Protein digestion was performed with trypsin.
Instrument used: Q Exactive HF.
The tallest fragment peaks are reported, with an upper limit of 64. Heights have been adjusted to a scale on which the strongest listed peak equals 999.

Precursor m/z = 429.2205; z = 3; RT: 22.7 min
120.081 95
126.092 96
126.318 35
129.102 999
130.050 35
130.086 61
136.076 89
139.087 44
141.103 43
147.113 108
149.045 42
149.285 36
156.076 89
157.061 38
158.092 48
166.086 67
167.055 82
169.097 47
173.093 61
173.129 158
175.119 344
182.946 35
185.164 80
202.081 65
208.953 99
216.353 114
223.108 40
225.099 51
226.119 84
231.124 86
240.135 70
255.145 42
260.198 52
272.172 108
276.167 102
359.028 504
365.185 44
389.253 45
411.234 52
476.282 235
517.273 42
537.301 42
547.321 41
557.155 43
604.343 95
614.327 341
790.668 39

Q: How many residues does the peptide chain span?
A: Residues: 12.

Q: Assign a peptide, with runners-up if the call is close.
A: KHAEESGASITR, near certain

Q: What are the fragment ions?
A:
175.119 → y1
276.167 → y2
389.253 → y3
476.282 → y4
547.321 → y5
604.343 → y6
158.092 → y1-17

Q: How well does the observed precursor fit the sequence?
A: Theoretical m/z 429.2214; mass error -2.0 ppm.

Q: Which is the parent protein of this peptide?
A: Large ribosomal subunit protein uL3 (NFIA_087080, A1DH95, Neosartorya fischeri), residues 136 to 147.

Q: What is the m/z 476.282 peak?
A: The signal at m/z 476.282 is annotated y4: the last 4 residues (SITR), charge 1+.

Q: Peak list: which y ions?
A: y1, y2, y3, y4, y5 and y6.